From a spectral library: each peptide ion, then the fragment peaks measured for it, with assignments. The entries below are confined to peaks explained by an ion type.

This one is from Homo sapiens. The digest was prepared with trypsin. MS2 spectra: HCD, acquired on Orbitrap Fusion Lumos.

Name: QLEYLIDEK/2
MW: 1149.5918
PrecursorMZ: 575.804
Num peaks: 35
129.1023 32 y1-18
130.0863 11 y1-17
136.0757 74 immonium Y
147.1128 31 y1
201.1235 25 internal ID-28
214.1551 46 a2
224.1395 26 b2-18
225.1234 28 b2-17
229.1185 11 internal ID
242.1501 24 b2
245.0773 7 internal DE
258.1451 53 y2-18
265.1187 7 internal EY-28
276.1557 79 y2
293.1135 12 internal EY
342.2027 7 internal LID
353.1823 18 b3-18
354.1664 35 b3-17
371.1932 9 b3
388.1873 6 internal LEY-18
391.1827 79 y3
406.1984 10 internal LEY
504.2671 70 y4
516.2454 20 b4-18
517.2305 25 b4-17
566.7985 100 p-18^2+
617.3510 72 y5
629.3297 25 b5-18
742.4146 11 b6-18
780.4139 74 y6
857.4404 50 b7-18
891.4451 22 y7-18
909.4560 72 y7
986.4829 9 b8-18
1022.5414 13 y8
How sure: secure